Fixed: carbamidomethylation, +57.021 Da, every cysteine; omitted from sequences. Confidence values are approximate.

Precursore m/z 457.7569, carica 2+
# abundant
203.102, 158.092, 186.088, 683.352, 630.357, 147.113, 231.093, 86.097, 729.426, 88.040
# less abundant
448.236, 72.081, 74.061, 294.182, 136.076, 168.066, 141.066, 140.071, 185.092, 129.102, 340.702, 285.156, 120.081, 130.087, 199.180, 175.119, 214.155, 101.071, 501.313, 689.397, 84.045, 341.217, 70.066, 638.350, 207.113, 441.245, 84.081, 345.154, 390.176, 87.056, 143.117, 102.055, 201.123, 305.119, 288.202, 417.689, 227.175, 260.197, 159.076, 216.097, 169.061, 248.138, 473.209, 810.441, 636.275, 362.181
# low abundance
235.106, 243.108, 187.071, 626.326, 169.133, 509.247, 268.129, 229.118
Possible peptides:
* NAVENVLR - 99%
Modified residues: none
Chemical formula: C38H67N13O13
Intensity explained: 31%
Cleavages seen: 5 of 7
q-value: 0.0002
Protein: Isopropylmalate dehydrogenase-like domain-containing protein (PSYICH_LOCUS6603, A0A9P0CSI2)
Residues: 571-578
Protein's organism: Psylliodes chrysocephalus
Measured neutral mass: 913.499 Da
What each peak is:
175.119 y1
288.202 y2
501.313 y4
630.357 y5
729.426 y6
186.088 b2
285.156 b3
169.061 b2-NH3
268.129 b3-NH3
87.056 a1
158.092 a2
72.081 imm V
84.045 imm E-H2O
86.097 imm L/I
102.055 imm E

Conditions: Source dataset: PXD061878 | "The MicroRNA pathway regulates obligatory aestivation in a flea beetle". Sample: Psylliodes chrysocephalus. Experimental condition: material: whole body, adult females (pool of 4). The protease here was trypsin. Recorded with HCD fragmentation (instrument: Q Exactive).